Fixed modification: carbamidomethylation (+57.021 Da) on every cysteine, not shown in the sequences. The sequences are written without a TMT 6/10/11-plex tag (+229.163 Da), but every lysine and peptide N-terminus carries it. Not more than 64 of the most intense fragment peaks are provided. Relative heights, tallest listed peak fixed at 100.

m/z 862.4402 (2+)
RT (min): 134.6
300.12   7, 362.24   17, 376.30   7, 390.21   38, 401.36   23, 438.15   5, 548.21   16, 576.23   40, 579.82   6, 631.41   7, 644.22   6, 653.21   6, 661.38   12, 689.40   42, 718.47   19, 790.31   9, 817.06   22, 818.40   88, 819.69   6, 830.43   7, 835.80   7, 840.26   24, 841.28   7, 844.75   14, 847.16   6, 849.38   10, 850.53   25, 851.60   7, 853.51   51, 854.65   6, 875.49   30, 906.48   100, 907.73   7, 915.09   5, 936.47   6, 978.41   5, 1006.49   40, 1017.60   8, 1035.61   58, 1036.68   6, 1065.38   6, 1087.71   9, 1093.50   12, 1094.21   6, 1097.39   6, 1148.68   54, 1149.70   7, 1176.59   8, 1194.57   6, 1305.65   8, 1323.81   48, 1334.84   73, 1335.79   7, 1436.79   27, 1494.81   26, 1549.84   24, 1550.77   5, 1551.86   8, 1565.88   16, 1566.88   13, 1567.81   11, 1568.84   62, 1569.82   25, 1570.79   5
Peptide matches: {"CWLEGMSTELLR": "99%"}
Modifications: only the fixed ones
Formula: C72[13C]4H123N18[15N]O22S2
Monoisotopic mass: 1722.8636 Da
Precursor error: +1.3 ppm
Source protein: 6-deoxyerythronolide-B synthase EryA1 (PAPYR_2110, A0ABQ8UUU9)
Species: Paratrimastix pyriformis
Interpreted peaks: 401.36 y_3+ | 631.41 y_5+ | 718.47 y_6+ | 849.38 y_7+ | 906.48 y_8+ | 1035.61 y_9+ | 1148.68 y_10+ | 1334.84 y_11+ | 390.21 b_1+ | 576.23 b_2+ | 689.40 b_3+ | 818.40 b_4+ | 875.49 b_5+ | 1006.49 b_6+ | 1093.50 b_7+ | 1194.57 b_8+ | 1323.81 b_9+ | 1436.79 b_10+ | 1549.84 b_11+ | 1017.60 y_9-H2O+ | 1176.59 b_8-H2O+ | 1305.65 b_9-H2O+ | 362.24 a_1+ | 548.21 a_2+ | 661.38 a_3+ | 853.51 precursor-H2O++ | 1036.68 y_9+ M+1 | 1149.70 y_10+ M+1 | 1335.79 y_11+ M+1 | 1550.77 b_11+ M+1

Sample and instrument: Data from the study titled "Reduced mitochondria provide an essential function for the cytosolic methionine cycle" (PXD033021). Taxon: Paratrimastix pyriformis. The sample: material: cells; tmt channels: differential centrifugation subcellular fractions (LOPIT). Proteolysis: trypsin. Fragment spectra were generated by CID and measured on Orbitrap Fusion. Low-resolution MS/MS; allow 0.5 m/z on fragment masses.